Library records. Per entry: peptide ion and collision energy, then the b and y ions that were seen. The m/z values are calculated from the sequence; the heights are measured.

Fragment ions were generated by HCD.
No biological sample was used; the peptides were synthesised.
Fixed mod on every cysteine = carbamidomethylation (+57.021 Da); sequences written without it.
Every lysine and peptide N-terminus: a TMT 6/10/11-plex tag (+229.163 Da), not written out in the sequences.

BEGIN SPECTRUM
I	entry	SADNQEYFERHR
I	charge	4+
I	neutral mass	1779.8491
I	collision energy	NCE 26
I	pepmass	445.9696
#Mass	height %	Ion
175.119	13	y1+
234.643	6	y3++
299.164	5	y4++
303.156	1	y6+++
312.178	3	y2+
317.202	19	b1+
372.699	63	y5++
388.239	44	b2+
388.856	1	y8+++
454.230	100	y6++
468.279	2	y3+
503.266	54	b3+
518.752	66	y7++
582.781	20	y8++
617.309	16	b4+
639.802	3	y9++
745.368	4	b5+
END SPECTRUM

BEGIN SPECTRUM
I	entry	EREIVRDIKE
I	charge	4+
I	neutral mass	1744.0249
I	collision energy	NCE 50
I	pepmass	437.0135
#Mass	height %	Ion
148.060	37	y1+
258.161	81	b2++
322.682	100	b3++
338.208	21	b6+++
359.213	61	b1+
376.551	31	b7+++
379.224	43	b4++
428.758	27	b5++
462.947	7	y9+++
494.803	17	y6++
505.318	76	y2+
506.809	9	b6++
515.314	15	b2+
551.345	11	y7++
564.322	13	b7++
618.402	21	y3+
620.864	16	b8++
644.357	9	b3+
733.429	16	y4+
757.441	15	b4+
856.509	9	b5+
END SPECTRUM

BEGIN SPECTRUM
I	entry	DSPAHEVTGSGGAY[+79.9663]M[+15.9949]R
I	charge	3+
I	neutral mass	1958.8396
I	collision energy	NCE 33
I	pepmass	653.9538
#Mass	height %	Ion
175.119	3	y1+
345.197	3	b1+
369.193	37	b5++
432.229	2	b2+
433.714	100	b6++
483.248	32	b7++
533.772	11	b8++
562.283	6	b9++
600.319	30	b4+
605.799	3	b10++
634.309	1	b11++
662.820	2	b12++
680.771	2	y12++
693.243	3	y5+
737.378	5	b5+
750.264	8	y6+
837.296	7	y7+
866.421	2	b6+
894.318	14	y8+
995.365	21	y9+
1094.434	7	y10+
1223.476	2	y11+
END SPECTRUM

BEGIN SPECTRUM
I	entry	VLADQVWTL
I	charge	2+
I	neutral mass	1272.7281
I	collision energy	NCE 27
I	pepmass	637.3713
#Mass	height %	Ion
132.102	2	y1+
233.150	35	y2+
329.239	2	b1+
419.229	10	y3+
442.323	2	b2+
513.360	3	b3+
646.356	1	y5+
756.445	36	b5+
855.514	100	b6+
1041.593	25	b7+
END SPECTRUM

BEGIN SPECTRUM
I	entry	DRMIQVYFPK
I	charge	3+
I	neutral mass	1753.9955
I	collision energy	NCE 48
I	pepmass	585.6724
#Mass	height %	Ion
237.168	10	y2++
251.153	40	b2++
316.673	12	b3++
345.197	16	b1+
376.276	74	y1+
437.244	62	b5++
473.328	100	y2+
486.779	13	b6++
501.298	12	b2+
568.310	5	b7++
620.397	9	y3+
627.860	2	y8++
632.339	5	b3+
745.423	10	b4+
783.460	3	y4+
873.481	16	b5+
972.550	5	b6+
1254.712	7	y8+
END SPECTRUM